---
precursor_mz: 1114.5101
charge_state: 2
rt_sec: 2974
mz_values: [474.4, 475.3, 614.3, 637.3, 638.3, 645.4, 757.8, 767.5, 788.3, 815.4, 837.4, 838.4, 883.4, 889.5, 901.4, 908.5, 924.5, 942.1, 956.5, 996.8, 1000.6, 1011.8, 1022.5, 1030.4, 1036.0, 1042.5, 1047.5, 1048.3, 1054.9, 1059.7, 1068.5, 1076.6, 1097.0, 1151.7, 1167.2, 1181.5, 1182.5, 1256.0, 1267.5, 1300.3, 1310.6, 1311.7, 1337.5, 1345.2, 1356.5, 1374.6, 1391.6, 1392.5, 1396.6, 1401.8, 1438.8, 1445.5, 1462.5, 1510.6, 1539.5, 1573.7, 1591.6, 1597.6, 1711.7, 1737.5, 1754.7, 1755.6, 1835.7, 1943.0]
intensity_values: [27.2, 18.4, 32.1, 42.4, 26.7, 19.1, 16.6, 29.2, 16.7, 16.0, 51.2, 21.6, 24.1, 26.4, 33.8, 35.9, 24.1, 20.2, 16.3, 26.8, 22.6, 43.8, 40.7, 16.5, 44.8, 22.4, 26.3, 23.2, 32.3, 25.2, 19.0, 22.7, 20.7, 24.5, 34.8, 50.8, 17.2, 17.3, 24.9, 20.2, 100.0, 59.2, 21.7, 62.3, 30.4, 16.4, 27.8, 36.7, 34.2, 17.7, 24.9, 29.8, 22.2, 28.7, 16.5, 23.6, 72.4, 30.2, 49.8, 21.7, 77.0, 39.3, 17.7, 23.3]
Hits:
#1 GC(cam)DALNSSLEC(cam)LAAEYPMVK (almost certain)
Modified residues: carbamidomethylation on C2 and carbamidomethylation on C11; Molecular formula: C93H150N24O33S3; Precursor mass error: +4.4 ppm; Cleavages seen: 10 of 19; Residues the ladder does not order: G1-L5, S8-L9, C11-L12, P17-K20
Labelled peaks:
474.4,y4
614.3,b6-NH3
637.3,y5
788.3,b8-NH3
837.4,y7
838.4,y7 iso1
901.4,b9-NH3
908.5,y8
1030.4,b10-NH3
1047.5,b10
1181.5,y10
1182.5,y10 iso1
1310.6,y11
1311.7,y11 iso1
1374.6,b13-NH3
1391.6,b13
1445.5,b14-NH3
1462.5,b14
1510.6,y13
1573.7,b15-H2O
1591.6,b15
1597.6,y14
1711.7,y15
1754.7,b16
1755.6,b16 iso1

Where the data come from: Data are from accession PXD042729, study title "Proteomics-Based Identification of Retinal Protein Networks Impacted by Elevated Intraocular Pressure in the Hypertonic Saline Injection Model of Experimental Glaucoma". Sample origin: Rattus norvegicus. Sample details: strain: Brown Norway; material: retina. Cleaved with trypsin. Measurements were performed with LTQ Orbitrap Velos as the instrument. Fragment masses are of low resolution, good to about 0.5 m/z.